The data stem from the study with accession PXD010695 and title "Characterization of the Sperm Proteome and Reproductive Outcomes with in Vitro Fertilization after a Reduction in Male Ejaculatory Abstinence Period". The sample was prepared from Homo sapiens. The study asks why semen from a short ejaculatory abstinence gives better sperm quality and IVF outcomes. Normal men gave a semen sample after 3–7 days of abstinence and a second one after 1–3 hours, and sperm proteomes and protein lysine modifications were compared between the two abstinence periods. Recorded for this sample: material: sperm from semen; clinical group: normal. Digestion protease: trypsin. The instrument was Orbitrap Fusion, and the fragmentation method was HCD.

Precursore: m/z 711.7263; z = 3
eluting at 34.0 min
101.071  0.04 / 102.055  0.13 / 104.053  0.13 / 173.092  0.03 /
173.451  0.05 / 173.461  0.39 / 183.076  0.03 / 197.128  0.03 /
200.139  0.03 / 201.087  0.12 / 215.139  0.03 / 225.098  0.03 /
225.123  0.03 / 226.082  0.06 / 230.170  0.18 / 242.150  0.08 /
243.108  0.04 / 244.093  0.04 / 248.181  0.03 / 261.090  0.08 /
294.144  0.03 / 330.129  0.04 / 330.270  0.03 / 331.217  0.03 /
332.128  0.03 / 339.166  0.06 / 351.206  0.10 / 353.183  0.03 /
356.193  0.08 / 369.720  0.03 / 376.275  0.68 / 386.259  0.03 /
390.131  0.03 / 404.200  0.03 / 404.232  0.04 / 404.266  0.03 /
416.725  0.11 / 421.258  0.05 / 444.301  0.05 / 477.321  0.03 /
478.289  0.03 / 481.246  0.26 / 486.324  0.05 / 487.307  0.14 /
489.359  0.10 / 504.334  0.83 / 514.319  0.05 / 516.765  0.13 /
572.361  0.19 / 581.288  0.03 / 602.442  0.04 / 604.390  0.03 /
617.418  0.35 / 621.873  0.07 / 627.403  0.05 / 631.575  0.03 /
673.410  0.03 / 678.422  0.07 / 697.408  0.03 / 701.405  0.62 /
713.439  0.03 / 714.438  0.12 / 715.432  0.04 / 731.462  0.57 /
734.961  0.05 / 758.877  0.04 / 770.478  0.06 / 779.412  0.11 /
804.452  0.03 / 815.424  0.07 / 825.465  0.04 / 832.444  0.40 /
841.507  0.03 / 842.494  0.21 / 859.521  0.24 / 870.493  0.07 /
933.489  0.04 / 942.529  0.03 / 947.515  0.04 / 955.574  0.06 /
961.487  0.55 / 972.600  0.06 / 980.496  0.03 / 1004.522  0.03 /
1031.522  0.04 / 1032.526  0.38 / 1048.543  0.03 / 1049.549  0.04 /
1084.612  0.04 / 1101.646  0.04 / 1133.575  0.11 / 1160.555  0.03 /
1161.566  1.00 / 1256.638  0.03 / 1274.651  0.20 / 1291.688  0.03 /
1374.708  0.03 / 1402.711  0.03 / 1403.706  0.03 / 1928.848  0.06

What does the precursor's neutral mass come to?
A neutral mass of 2132.157 Da follows from (m/z − 1.00728) × 3.

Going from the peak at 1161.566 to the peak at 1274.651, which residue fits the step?
The distance between the peaks is 113.085, which fits the residue mass of leucine or isoleucine (L/I), 113.084.

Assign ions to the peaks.
376.275: y1+ +K(tmt), 504.334: y2+ +Q, 617.418: y3+ +L, 731.462: y4+ +N, 859.521: y5+ +Q, 972.600: y6+ +L, 1101.646: y7+ +E, 331.217: b1+ +(tmt)-T, 444.301: b2+ +L, 572.361: b3+ +Q, 701.405: b4+ +E, 832.444: b5+ +M, 961.487: b6+ +E, 1032.526: b7+ +A, 1161.566: b8+ +E, 1274.651: b9+ +L, 1402.711: b10+ +Q, 486.324: y2-H2O+, 487.307: y2-NH3+, 714.438: y4-NH3+, 842.494: y5-NH3+, 955.574: y6-NH3+, 478.289: y6-NH3++, 1084.612: y7-NH3+, 815.424: b5-NH3+, 1256.638: b9-H2O+, 673.410: a4+, 804.452: a5+, 933.489: a6+, 1004.522: a7+, 1133.575: a8+, 1374.708: a10+, 173.092: int(EA-CO), 183.076: int(EA-H2O), 201.087: int(EA), 242.150: int(LQ), 243.108: int(QN), 261.090: int(EM), 330.129: int(EAE), 332.128: int(MEA), 356.193: int(LQN), 390.131: int(EME), 101.071: immonium Q, 102.055: immonium E, 104.053: immonium M, 230.170: intact tag, 1403.706: b10+ isotope

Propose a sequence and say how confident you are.
(tmt)-TLQEMEAELQNLQK(tmt) - 0.99

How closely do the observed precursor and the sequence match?
The calculated value is m/z 711.7257, and the resulting error is +0.8 ppm.